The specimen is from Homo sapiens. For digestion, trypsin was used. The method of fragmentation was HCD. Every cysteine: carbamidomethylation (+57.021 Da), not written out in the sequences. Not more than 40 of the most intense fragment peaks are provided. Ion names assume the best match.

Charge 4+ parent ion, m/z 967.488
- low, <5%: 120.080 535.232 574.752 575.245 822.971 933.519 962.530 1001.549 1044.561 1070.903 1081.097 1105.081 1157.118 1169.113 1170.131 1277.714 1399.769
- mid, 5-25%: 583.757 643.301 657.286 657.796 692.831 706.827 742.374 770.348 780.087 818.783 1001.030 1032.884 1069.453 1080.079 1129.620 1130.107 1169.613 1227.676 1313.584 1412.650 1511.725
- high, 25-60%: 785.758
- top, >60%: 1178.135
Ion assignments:
imm(F) 120.08
b(9)++ 535.23
b(10)-H2O++ 574.75
b(10)-NH3++ 575.25
b(10)++ 583.76
b(11)++ 657.29
b(12)++ 706.83
b(6) 770.35
y(23)+++ 785.76
y(24)+++ 818.78
y(15)++ 822.97
y(19)++ 1001.03
y(30)+++ 1032.88
y(20)++ 1044.56
b(9) 1069.45
y(21)++ 1080.08
y(22)++ 1129.62
y(23)-H2O++ 1169.11
y(23)-NH3++ 1169.61
y(23)++ 1178.14
y(24)++ 1227.68
b(11) 1313.58
y(13)-H2O 1399.77
b(12) 1412.65
b(13) 1511.73
Peptide call: FNEEHIPDSPFVVPVASPSGDARRLTVSSLQESGLK selected as M+1 [very likely]
Explained intensity: 81%; Bond coverage: 11 of 35; Organism: Homo sapiens; Precursor neutral mass: 3865.923 Da (M+1 peak)